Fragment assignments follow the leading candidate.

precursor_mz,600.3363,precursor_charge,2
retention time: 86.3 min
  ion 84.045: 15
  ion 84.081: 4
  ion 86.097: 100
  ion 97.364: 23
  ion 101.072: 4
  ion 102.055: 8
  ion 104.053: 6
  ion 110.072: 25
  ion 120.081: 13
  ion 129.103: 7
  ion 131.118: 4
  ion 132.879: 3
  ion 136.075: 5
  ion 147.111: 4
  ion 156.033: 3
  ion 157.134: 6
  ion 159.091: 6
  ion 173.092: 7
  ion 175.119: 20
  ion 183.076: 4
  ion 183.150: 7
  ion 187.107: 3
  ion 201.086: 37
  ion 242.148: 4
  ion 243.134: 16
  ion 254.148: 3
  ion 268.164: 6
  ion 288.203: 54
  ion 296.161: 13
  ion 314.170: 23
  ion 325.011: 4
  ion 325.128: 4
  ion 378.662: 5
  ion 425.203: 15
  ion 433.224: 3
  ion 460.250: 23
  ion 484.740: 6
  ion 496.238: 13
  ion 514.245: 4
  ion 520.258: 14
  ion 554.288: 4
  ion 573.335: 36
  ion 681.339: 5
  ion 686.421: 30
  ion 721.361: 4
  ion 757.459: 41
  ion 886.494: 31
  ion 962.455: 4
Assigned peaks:
175.119: y1+
288.203: y2+
460.250: y4+
573.335: y5+
686.421: y6+
757.459: y7+
886.494: y8+
201.086: b2+
314.170: b3+
514.245: b5+
183.076: b2-H2O+
296.161: b3-H2O+
425.203: b4-H2O+
496.238: b5-H2O+
102.055: a1+
173.092: a2+
243.134: LE internal
84.045: immonium E-H2O
86.097: immonium L/I
Candidate: EALEALIGDLR
Probability: 0.99
Other possibilities: none
Modified residues: none | Formula: C52H90N14O18 | Mass error: +1.9 ppm | Matched intensity: 72% | Bonds covered: 8 of 10 | Species: Paracoccus denitrificans | Observed mass: 1198.658 Da | Residues the ladder does not order: E1-A2, G8-D9

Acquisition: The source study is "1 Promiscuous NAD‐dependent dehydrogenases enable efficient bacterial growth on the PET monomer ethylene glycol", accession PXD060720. The specimen is from Paracoccus denitrificans SD1. Experimental condition: material: cells. The proteins had been digested by trypsin. The measurements used Orbitrap Exploris 480 as the mass spectrometer and HCD for fragmentation.